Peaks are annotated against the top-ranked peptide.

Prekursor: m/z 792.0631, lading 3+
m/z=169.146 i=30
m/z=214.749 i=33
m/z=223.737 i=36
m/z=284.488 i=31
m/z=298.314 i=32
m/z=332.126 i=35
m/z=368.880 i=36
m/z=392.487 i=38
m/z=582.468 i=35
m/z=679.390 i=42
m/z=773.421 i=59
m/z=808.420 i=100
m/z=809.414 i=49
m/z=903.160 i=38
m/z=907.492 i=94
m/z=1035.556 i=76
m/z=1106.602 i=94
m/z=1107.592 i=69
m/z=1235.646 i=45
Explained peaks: y7 = 679.390; y8 +E = 808.420; y9 +V = 907.492; y10 +Q = 1035.556; y11 +A = 1106.602; y15²⁺ = 773.421
Best match: FMYQTGTPTLQAQVEAFATAAK (confidence 90%)
PTMs: none | Formula: C107H164N26O33S | Share of listed intensity explained: 48% | Backbone bonds with an ion: 6 of 21 | Organism: Ferrimicrobium acidiphilum | Order taken from the database: F1-T7, P8-Q11, A16-K22

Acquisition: Species sampled: Ferrimicrobium acidiphilum DSM 19497. Digestion protease: trypsin. Setup: Orbitrap Fusion, HCD.